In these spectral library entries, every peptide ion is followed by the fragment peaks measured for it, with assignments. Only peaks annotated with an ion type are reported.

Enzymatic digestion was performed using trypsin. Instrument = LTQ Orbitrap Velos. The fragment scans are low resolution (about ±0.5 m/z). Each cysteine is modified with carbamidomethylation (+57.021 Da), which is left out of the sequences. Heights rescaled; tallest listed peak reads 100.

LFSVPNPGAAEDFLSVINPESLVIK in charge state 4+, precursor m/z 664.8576
261.10	10	b2
393.37	23	y7^2+
429.27	27	b4-H2O
430.21	10	b4-H2O M+1
447.25	23	b4
450.42	20	y8^2+
506.89	19	y9^2+
556.54	14	y10^2+
730.13	24	y13^2+ or b14^2+
773.60	11	b15^2+
785.47	100	y7
786.47	40	y7 M+1
812.25	14	b8
852.21	24	y15^2+
883.48	17	b9
887.38	22	y16^2+
899.48	90	y8
900.54	40	y8 M+1
1012.60	46	y9
1013.62	27	y9 M+1
Conf.: 99%

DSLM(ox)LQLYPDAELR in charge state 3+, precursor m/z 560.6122
350.72	74	y6^2+
432.33	14	y7^2+
490.82	63	b8^2+
700.34	100	y6
701.34	33	y6 M+1
704.24	9	b6
739.54	25	y12^2+
817.38	36	b7
818.36	17	b7 M+1
980.42	19	b8
981.48	9	b8 M+1
Conf.: 99%